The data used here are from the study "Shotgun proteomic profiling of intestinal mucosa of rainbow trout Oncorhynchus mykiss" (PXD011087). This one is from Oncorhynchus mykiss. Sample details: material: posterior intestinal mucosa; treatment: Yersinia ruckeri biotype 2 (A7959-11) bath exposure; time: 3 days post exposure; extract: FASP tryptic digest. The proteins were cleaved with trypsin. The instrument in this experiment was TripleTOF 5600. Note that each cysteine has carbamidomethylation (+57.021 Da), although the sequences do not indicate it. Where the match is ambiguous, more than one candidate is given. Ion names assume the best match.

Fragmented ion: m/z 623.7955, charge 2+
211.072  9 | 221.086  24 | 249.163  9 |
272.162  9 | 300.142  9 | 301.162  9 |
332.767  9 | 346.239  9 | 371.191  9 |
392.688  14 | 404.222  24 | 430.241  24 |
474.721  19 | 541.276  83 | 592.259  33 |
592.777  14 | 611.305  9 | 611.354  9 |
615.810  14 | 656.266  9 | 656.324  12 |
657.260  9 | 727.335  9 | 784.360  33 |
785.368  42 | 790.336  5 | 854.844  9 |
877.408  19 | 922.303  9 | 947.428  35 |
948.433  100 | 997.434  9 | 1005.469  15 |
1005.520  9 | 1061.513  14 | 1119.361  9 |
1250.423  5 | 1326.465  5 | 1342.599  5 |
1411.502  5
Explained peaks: 404.222 = y(4); 541.276 = y(5); 727.335 = y(7); 784.360 = y(8); 392.688 = y(8)^2; 947.428 = y(9); 272.162 = a(3)
Suggested sequence: GEIYGADHGTAR
Match confidence: fairly high
Calculated monoisotopic mass: 1245.5738 Da
Share of listed intensity explained: 29%
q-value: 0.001
Precursor neutral mass: 1245.576 Da
Order taken from the database: G1-I3, A6-D7, G9-R12